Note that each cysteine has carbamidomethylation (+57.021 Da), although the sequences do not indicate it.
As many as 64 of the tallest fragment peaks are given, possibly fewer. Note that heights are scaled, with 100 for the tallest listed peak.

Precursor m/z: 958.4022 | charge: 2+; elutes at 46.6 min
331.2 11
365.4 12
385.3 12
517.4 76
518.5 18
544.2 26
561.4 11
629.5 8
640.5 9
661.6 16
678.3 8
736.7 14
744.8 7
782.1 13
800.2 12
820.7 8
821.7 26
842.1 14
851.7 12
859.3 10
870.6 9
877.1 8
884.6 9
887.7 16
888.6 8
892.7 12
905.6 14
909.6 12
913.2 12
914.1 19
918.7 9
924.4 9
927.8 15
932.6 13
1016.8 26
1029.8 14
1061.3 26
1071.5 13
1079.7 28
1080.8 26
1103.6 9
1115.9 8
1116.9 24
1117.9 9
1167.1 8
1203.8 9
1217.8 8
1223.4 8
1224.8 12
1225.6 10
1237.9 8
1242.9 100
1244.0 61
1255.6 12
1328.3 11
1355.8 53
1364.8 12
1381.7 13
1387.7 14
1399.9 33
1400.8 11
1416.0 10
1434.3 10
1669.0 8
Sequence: CSANQIYEECGSPCIK
Reliability: 90%
Runners-up: n/a
Chemical formula: C77H122N22O29S3
Calculated monoisotopic mass: 1914.7910 Da
Mass error: -0.6 ppm
Intensity explained: 48%
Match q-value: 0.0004
Peak annotations:
- y10, 1242.9
- y4, 517.4
- y10 isotope, 1244.0
- y11, 1355.8
- b12, 1399.9
- y9, 1079.7
- y7, 821.7
- y4 isotope, 518.5
- y6, 661.6
- y8-H2O, 932.6
- b12-H2O, 1381.7
- b10, 1255.6
- y10-H2O, 1224.8
- b5, 561.4
- b12 isotope, 1400.8
- y10-H2O isotope, 1225.6
- y14, 1669.0
- b7-NH3, 820.7
- b10-H2O, 1237.9
- y11^2, 678.3

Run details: The sample comes from Gallus gallus. Conditions of this sample: strain: Lohmann Tradition laying hens; material: egg vitelline membrane; time: 0 days (freshly laid); treatment: none (freshly laid). Digestion was done with trypsin. Source instrument: LTQ Orbitrap Velos. Fragment masses are of low resolution, good to about 0.5 m/z.